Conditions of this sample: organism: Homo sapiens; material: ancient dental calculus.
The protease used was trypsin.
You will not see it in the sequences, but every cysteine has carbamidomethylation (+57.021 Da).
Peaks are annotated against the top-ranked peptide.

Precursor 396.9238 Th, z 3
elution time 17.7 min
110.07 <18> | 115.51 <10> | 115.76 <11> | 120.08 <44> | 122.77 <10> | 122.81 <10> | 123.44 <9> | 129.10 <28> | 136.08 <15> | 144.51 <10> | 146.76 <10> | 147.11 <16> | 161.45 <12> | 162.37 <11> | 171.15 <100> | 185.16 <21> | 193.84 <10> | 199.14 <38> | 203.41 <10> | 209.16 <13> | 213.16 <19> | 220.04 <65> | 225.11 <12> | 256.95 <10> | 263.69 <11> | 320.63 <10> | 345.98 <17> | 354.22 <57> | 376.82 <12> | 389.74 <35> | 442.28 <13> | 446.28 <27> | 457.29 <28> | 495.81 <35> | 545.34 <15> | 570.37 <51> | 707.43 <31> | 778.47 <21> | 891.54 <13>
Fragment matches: 110.07 = immonium H, 129.10 = y1-H2O, 147.11 = y1, 171.15 = a2, 185.16 = internal VL-CO, 199.14 = b2, 213.16 = internal VL, 354.22 = y6^2+, 389.74 = y7^2+, 446.28 = y8^2+, 457.29 = y4, 495.81 = y9^2+, 545.34 = y10^2+, 570.37 = y5, 707.43 = y6, 778.47 = y7, 891.54 = y8
Best hit: VVVLAHLGRPK [99%]
Elemental formula: C55H97N17O12 | Bonds covered: 8 of 10 | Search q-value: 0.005 | Measured neutral mass: 1187.750 Da | Residues the ladder does not order: G8-P10